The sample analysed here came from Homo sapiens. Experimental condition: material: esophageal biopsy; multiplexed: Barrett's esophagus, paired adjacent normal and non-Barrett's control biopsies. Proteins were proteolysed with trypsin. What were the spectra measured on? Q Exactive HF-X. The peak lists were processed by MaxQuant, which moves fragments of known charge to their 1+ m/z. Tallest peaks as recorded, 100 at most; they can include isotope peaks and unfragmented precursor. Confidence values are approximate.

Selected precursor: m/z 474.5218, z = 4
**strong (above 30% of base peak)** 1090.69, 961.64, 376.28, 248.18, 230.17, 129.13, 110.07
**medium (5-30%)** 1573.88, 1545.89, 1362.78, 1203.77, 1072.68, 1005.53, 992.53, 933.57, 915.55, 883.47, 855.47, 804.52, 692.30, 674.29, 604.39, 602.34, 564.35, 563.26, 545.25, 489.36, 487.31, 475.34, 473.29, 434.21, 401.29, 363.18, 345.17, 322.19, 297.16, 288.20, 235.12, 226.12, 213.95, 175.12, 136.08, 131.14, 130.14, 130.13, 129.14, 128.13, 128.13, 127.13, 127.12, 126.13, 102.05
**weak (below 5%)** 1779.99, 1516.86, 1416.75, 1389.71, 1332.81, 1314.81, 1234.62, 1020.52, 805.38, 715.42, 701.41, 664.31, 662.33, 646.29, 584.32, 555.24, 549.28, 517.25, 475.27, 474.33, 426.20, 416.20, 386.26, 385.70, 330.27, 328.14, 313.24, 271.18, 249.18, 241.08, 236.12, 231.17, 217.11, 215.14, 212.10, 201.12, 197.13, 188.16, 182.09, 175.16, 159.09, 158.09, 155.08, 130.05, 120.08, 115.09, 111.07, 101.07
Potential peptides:
- HPQAEEIEK[+229.1629]DIK[+229.1629] - near certain
Mods: a TMT 6/10/11-plex tag on K9 and a TMT 6/10/11-plex tag on K12
Molecular formula: C78[13C]8H141N19[15N]2O26
Monoisotopic mass: 1894.0566 Da
Precursor mass error: +0.8 ppm
Matched intensity: 70%
Backbone bonds with an ion: 10 of 11
Source protein: Envoplakin (EVPL, Q92817)
Location: 109-120
Residues the ladder does not order: H1-P2
Assignments: 376.28 is y1 +K[+229.1629]; 489.36 is y2 +I; 604.39 is y3 +D; 961.64 is y4 +K[+229.1629]; 1090.69 is y5 +E; 1203.77 is y6 +I; 1332.81 is y7 +E; 235.12 is b2 +HP; 363.18 is b3 +Q; 182.09 is b3^2+; 434.21 is b4 +A; 563.26 is b5 +E; 692.30 is b6 +E; 805.38 is b7 +I; 1072.68 is y5-H2O; 1314.81 is y7-H2O; 217.11 is b2-H2O; 345.17 is b3-H2O; 416.20 is b4-H2O; 545.25 is b5-H2O; 674.29 is b6-H2O; 664.31 is a6; 226.12 is int(PQ); 297.16 is int(PQA); 426.20 is int(PQAE); 473.29 is int(K[+229.1629]D); 487.31 is int(EK[+229.1629]); 555.24 is int(PQAEE); 584.32 is int(EK[+229.1629]D-H2O); 602.34 is int(EK[+229.1629]D); 715.42 is int(IEK[+229.1629]D); 101.07 is imm(Q); 102.05 is imm(E); 110.07 is imm(H); 230.17 is cleaved tag; 126.13 is reporter ion; 127.12 is reporter ion; 127.13 is reporter ion; 128.13 is reporter ion; 128.13 is reporter ion; 129.13 is reporter ion; 129.14 is reporter ion; 130.13 is reporter ion; 130.14 is reporter ion; 131.14 is reporter ion; 111.07 is imm(H) isotope; 231.17 is cleaved tag isotope; 236.12 is b2 isotope